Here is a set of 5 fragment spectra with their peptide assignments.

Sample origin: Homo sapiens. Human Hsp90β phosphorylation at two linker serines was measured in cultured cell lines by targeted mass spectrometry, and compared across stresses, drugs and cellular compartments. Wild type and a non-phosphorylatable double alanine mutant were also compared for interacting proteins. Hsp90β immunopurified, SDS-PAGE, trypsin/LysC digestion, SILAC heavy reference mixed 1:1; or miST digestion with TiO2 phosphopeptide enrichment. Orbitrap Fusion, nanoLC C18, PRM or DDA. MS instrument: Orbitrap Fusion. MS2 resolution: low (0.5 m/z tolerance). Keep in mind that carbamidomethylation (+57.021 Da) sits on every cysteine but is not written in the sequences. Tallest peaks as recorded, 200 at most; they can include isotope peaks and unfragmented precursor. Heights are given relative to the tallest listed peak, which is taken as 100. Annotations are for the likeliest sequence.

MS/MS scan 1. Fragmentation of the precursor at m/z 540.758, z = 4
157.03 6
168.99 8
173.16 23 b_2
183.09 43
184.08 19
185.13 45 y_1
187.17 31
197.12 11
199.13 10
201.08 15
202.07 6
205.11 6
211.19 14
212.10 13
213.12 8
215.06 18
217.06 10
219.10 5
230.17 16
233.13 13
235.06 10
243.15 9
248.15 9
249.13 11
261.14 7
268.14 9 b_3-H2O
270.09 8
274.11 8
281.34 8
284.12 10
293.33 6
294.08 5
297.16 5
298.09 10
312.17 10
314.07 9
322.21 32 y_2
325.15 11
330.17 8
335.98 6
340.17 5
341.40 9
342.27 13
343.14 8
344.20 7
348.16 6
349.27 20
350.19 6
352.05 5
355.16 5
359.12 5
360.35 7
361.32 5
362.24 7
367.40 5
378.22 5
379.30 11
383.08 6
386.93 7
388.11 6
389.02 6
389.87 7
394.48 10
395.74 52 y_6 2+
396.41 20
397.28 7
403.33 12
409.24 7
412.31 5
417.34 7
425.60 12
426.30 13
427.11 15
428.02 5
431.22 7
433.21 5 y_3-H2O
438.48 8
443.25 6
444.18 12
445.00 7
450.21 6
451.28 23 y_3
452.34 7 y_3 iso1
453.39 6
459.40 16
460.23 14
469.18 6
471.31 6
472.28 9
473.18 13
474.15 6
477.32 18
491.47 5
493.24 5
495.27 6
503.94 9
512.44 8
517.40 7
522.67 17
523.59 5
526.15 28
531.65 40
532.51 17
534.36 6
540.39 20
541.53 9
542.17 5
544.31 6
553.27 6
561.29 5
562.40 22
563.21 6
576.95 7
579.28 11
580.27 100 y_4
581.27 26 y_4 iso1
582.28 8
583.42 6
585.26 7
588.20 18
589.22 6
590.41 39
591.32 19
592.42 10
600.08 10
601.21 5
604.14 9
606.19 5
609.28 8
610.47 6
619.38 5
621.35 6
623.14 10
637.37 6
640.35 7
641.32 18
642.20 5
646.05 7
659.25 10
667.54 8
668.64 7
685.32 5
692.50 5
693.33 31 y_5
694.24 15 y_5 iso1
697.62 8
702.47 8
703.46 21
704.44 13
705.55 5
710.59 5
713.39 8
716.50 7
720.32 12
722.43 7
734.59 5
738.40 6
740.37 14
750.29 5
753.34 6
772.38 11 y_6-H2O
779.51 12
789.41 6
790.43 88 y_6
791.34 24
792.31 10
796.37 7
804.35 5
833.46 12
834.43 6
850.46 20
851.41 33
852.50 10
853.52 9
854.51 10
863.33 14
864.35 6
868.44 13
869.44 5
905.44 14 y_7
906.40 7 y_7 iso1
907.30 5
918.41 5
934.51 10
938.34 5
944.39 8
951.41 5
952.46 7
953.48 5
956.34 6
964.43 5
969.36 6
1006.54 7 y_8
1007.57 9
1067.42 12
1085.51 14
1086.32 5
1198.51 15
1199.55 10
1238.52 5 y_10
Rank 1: ATLECHPLTMTDPIEEHR[+10.0083] (0.99)
Calculated monoisotopic mass: 2159.0015 Da | Intensity explained: 22% | Neutral mass: 2159.003 Da

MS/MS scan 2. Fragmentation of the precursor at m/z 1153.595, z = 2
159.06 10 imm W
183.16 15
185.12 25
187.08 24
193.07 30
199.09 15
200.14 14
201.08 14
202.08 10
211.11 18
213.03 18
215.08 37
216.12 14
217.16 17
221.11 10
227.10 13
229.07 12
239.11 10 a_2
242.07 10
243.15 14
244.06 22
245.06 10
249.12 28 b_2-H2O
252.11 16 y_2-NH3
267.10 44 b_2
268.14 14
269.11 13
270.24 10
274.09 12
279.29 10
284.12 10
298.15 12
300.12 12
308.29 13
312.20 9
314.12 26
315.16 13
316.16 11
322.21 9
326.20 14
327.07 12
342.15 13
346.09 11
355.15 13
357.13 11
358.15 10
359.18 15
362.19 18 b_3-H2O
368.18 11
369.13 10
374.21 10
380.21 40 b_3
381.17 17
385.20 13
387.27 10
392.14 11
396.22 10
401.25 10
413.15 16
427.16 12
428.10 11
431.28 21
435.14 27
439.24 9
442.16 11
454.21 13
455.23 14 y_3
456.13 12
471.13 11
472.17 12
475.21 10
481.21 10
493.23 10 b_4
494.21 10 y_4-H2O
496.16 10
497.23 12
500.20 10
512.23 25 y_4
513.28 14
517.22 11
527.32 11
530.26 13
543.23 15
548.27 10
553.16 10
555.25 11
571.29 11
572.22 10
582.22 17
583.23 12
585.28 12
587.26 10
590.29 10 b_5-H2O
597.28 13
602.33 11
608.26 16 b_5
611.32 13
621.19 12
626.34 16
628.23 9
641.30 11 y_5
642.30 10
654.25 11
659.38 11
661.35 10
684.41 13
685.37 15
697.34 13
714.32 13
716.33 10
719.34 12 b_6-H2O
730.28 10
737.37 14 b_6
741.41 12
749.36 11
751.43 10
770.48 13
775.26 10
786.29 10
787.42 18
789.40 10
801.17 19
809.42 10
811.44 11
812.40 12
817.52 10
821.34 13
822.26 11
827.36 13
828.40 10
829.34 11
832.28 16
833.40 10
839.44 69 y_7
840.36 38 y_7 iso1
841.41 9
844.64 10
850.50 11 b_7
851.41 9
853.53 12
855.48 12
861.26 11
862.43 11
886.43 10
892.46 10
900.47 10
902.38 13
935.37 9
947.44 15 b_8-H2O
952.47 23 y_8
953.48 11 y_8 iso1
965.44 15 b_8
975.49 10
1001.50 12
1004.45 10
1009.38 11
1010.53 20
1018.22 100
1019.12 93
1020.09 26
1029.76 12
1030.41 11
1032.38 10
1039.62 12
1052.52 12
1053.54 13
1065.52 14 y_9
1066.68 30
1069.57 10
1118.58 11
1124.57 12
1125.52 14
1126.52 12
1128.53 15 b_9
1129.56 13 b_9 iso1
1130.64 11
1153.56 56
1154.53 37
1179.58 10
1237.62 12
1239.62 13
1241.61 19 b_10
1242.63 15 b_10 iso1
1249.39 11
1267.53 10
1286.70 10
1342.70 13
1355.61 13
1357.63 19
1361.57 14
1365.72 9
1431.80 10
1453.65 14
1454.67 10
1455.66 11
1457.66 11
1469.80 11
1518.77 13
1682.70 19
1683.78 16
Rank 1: EHLIDELDYILLPTEGWNK[+8.0142] (0.99)
Calculated monoisotopic mass: 2305.1722 Da | Intensity explained: 18% | Neutral mass: 2305.175 Da

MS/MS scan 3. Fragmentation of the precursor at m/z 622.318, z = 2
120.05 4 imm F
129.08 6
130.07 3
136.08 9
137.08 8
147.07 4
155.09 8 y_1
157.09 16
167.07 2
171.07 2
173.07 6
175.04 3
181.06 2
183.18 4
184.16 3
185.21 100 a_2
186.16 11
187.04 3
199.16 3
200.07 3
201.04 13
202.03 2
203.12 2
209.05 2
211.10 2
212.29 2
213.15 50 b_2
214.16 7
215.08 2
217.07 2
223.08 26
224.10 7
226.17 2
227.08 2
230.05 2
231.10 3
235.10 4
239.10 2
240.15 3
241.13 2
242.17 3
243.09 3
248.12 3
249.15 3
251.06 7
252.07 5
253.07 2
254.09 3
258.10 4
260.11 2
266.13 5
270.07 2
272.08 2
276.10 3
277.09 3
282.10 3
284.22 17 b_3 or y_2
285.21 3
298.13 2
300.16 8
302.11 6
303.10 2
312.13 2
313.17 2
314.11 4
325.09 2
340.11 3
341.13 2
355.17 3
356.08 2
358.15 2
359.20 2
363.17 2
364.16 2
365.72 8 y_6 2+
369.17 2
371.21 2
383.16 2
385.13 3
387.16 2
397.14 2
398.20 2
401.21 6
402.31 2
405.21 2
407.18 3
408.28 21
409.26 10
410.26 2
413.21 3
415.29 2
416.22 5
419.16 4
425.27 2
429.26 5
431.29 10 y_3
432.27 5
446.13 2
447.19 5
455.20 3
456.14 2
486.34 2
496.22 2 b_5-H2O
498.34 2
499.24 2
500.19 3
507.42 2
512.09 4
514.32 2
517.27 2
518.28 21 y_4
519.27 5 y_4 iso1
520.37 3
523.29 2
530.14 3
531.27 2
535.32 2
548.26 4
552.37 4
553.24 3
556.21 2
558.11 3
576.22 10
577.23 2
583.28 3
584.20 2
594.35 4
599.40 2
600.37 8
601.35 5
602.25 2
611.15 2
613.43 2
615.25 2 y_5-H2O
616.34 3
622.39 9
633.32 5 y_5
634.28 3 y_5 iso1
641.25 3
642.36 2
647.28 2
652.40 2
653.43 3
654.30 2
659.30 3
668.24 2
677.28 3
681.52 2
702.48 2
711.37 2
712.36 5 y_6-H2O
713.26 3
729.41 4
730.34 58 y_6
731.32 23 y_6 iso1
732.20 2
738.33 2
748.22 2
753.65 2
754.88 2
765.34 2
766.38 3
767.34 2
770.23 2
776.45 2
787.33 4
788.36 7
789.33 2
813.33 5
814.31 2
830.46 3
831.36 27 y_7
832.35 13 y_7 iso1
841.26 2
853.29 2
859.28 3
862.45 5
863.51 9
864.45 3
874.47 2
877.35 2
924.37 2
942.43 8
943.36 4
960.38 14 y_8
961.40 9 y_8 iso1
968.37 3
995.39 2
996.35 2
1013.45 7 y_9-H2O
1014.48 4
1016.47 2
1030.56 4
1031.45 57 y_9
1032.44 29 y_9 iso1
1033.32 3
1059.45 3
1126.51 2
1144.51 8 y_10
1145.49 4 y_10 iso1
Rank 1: VLAETPDSFEK[+8.0142] (0.99)
Calculated monoisotopic mass: 1242.6223 Da | Intensity explained: 44% | Neutral mass: 1242.621 Da

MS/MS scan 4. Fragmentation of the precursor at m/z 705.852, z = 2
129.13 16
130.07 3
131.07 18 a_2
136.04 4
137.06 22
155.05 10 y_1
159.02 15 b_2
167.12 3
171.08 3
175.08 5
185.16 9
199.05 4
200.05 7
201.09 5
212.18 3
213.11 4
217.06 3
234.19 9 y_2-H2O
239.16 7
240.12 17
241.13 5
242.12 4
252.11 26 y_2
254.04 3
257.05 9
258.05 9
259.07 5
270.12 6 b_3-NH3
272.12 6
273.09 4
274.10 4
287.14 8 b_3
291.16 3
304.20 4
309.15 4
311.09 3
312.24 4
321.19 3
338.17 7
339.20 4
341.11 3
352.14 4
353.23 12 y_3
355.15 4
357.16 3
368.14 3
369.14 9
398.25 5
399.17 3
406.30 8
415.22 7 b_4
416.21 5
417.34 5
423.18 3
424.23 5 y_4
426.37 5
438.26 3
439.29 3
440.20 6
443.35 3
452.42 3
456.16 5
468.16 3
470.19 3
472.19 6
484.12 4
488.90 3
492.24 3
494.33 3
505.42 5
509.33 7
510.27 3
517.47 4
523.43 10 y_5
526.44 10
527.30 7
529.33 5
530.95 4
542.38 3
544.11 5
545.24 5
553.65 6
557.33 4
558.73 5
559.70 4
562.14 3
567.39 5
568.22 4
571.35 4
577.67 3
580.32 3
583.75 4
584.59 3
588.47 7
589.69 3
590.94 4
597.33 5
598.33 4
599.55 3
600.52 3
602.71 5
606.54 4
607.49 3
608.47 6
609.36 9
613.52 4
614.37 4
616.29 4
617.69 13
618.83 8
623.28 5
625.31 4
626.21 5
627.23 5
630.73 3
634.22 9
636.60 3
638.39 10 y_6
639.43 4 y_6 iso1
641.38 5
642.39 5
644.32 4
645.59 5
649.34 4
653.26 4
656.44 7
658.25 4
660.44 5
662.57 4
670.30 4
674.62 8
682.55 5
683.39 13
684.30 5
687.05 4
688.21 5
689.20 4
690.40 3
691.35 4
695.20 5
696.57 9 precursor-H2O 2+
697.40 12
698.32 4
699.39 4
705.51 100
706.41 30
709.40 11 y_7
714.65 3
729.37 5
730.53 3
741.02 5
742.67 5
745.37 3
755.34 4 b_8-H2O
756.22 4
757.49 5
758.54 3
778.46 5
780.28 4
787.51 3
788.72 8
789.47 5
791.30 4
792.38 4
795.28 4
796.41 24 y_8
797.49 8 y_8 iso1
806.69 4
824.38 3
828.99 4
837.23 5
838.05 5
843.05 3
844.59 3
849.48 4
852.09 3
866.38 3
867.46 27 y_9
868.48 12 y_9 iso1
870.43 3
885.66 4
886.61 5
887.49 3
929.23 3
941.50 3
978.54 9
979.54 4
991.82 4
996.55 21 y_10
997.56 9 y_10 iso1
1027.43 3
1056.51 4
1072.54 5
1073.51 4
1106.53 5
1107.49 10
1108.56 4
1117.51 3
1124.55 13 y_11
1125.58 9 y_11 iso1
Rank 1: SAQQEASADVATPK[+8.0142] (0.99)
Calculated monoisotopic mass: 1409.6878 Da | Intensity explained: 23% | Neutral mass: 1409.689 Da

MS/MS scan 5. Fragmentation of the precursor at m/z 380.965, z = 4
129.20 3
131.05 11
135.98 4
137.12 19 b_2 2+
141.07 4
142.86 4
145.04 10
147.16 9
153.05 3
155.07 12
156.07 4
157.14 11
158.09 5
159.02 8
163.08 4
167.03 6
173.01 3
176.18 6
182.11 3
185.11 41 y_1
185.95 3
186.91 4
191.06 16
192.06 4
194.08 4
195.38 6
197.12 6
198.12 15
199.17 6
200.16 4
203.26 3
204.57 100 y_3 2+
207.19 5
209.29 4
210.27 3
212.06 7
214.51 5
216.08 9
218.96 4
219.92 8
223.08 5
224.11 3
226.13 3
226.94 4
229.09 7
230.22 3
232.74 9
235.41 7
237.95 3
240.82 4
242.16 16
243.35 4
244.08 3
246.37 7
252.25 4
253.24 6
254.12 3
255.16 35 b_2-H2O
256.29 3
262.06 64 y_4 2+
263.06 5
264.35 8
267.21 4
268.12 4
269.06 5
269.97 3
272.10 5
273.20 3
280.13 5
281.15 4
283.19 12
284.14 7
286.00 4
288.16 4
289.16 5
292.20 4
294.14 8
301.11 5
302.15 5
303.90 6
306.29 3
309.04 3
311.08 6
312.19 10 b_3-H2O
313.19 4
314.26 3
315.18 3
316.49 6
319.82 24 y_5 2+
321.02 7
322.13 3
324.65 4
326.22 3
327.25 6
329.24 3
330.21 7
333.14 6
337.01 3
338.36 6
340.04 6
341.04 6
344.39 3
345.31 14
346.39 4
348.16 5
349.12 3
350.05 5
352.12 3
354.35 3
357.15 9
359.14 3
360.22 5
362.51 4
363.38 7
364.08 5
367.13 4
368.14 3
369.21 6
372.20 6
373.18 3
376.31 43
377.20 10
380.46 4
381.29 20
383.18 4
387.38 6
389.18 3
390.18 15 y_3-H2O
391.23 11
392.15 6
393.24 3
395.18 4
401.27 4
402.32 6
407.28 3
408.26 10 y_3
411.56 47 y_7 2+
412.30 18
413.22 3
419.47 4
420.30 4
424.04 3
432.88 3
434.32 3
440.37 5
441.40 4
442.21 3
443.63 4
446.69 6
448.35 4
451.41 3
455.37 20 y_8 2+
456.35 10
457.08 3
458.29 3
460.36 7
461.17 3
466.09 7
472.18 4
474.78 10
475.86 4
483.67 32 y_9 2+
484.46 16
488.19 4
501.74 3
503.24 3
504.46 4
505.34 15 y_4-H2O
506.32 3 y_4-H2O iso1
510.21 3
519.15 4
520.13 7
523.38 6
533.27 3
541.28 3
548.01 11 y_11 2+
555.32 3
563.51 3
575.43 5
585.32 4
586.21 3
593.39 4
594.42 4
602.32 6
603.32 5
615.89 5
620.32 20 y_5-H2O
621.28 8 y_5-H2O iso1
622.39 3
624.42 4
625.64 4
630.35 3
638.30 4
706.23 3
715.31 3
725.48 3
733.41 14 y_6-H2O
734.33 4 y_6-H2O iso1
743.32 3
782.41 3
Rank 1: K[+8.0142]K[+8.0142]GPGAGSALDDGR[+10.0083]R[+10.0083] (0.99)
Calculated monoisotopic mass: 1519.8305 Da | Intensity explained: 33% | Neutral mass: 1519.831 Da